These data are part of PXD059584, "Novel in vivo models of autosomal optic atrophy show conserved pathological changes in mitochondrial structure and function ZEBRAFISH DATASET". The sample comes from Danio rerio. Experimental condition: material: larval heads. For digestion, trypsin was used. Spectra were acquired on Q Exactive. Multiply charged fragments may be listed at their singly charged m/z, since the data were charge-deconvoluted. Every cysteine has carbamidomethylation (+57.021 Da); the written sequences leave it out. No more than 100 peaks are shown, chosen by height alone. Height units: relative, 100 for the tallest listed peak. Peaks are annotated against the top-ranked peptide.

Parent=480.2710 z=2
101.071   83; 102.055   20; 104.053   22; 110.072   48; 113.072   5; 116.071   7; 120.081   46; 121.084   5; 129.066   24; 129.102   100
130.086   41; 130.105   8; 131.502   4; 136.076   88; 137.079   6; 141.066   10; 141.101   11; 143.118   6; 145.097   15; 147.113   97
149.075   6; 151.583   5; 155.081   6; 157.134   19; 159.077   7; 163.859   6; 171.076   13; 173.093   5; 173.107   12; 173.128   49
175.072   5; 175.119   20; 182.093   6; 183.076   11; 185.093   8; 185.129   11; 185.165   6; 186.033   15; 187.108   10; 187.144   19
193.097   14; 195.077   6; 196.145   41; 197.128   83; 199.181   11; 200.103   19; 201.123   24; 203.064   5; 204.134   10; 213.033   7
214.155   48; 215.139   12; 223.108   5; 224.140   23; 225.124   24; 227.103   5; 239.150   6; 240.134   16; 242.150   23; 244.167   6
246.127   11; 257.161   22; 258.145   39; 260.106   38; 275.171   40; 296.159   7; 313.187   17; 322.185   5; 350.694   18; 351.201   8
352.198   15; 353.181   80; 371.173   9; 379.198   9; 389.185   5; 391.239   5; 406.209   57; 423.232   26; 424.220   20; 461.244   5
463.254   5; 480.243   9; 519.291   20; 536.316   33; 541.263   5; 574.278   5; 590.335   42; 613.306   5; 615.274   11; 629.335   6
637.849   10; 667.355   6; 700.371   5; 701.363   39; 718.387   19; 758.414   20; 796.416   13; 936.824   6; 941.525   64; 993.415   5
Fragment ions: 147.113 y_1 +K, 275.171 y_2 +Q, 406.209 y_3 +M, 519.291 y_4 +I, 590.335 y_5 +A, 718.387 y_6 +Q, 242.150 b_2 +QL, 129.102 y_1-H2O, 130.086 y_1-NH3, 257.161 y_2-H2O, 258.145 y_2-NH3, 389.185 y_3-NH3, 701.363 y_6-NH3, 224.140 b_2-H2O, 225.124 b_2-NH3, 352.198 b_3-H2O, 353.181 b_3-NH3, 423.232 b_4-H2O, 424.220 b_4-NH3, 536.316 b_5-H2O, 667.355 b_6-H2O, 796.416 b_7-NH3, 101.071 a_1, 214.155 a_2, 157.134 internal AI-CO, 185.129 internal AI, 200.103 internal QA, 260.106 internal MQ, 313.187 internal LQA, 104.053 imm. M, 130.105 y_1-H2O isotope
Best candidate: QLQAIMQK - 0.99
Calculated monoisotopic mass: 958.5270 Da
Precursor mass error: +0.5 ppm
Matched intensity: 51%
Protein: Adenylate kinase isoenzyme 1 isoform X1 (ak1, A0AC58JIH8)
Organism: Danio rerio
Observed mass: 958.527 Da
Stretches of unproven order: Q1-L2